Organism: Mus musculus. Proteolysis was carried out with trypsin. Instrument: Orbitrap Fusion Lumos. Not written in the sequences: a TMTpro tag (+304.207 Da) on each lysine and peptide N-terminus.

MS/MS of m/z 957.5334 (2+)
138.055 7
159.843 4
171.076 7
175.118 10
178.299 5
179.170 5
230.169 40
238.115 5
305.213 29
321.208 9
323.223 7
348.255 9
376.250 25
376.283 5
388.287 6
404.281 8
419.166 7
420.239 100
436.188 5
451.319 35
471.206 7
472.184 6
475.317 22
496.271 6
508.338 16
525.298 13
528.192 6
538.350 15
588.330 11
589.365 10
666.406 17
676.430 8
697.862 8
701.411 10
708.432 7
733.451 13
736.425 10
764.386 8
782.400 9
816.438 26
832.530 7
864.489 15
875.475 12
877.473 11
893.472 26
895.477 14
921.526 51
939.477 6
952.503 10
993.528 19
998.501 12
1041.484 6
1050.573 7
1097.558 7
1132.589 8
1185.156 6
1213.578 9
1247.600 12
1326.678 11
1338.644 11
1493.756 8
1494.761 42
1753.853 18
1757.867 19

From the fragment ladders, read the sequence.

The neutral mass calculated from the precursor m/z 957.5334 and charge 2+ is 1913.052 Da.

Here is the y series, read from the C-terminus and starting from water plus a proton (19.018):
y1 451.319: +432.301 = K(+304.21)
y2 538.350: +87.031 = S
y? 666.406: +128.056 = possibly Q, or A + G
y? 921.526: +255.120 = a gap (residues unknown)
y? 1050.573: +129.047 = E
Gap from the last y ion to MH+: 863.49 = a gap (residues unknown)

b series | from N-terminus | start H+ (1.007):
b1 376.250: +375.243 = A with the terminal +304.21
b2 475.317: +99.067 = V
b3 589.365: +114.048 = N
b4 736.425: +147.060 = F
b5 864.489: +128.064 = Q
b6 993.528: +129.039 = E

These singly charged ions give only part of the sequence: AVNFQE<255.120><128.056>SK.

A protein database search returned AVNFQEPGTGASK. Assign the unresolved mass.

PGT accounts for the 255.120 gap (calc. 255.122).
GA accounts for the 128.056 gap (calc. 128.059).
The whole peptide comes to 1913.050 Da, against 1913.052 measured.

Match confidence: 99%
Fragment ions: 921.526 = y7; 451.319 = y1; 305.213 = cleaved tag; 376.250 = b1; 475.317 = b2; 993.528 = b6; 666.406 = y4; 538.350 = y2; 864.489 = b5; 589.365 = b3; 736.425 = b4; 348.255 = a1; 708.432 = a4; 1050.573 = y8